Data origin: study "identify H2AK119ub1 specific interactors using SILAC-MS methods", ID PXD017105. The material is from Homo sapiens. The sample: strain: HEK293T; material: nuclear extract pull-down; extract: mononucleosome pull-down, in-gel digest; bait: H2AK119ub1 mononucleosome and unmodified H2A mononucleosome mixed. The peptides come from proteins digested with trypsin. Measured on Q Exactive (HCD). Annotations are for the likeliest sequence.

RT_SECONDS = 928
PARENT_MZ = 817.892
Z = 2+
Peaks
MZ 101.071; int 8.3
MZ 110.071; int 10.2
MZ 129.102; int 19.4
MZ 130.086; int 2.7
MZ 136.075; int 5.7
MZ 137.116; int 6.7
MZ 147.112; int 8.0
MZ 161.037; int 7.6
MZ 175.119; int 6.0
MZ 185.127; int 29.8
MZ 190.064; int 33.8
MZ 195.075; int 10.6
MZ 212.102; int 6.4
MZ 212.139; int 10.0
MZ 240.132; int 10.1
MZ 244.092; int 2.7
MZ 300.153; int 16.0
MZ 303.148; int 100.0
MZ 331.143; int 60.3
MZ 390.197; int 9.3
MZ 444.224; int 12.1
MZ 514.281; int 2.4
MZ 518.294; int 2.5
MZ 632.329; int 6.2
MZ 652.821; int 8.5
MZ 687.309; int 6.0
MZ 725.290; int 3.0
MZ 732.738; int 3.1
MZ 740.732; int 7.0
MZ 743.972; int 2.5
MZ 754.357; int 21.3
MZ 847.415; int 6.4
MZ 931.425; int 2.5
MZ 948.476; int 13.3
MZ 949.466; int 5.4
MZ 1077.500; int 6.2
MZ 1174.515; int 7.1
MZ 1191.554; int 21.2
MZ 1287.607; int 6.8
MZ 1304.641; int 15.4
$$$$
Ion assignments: 147.112 (y1); 390.197 (y3); 518.294 (y4); 632.329 (y5); 847.415 (y7); 948.476 (y8); 1077.500 (y9); 1191.554 (y10); 1304.641 (y11); 652.821 (y11^2); 331.143 (b2); 444.224 (b3); 687.309 (b5); 129.102 (y1-H2O); 130.086 (y1-NH3); 1174.515 (y10-NH3); 1287.607 (y11-NH3); 190.064 (a1); 303.148 (a2); 244.092 (int NE)
First choice: [Carbamidomethyl]-C[Carbamidomethyl]LLNETTNNKNEK (65%)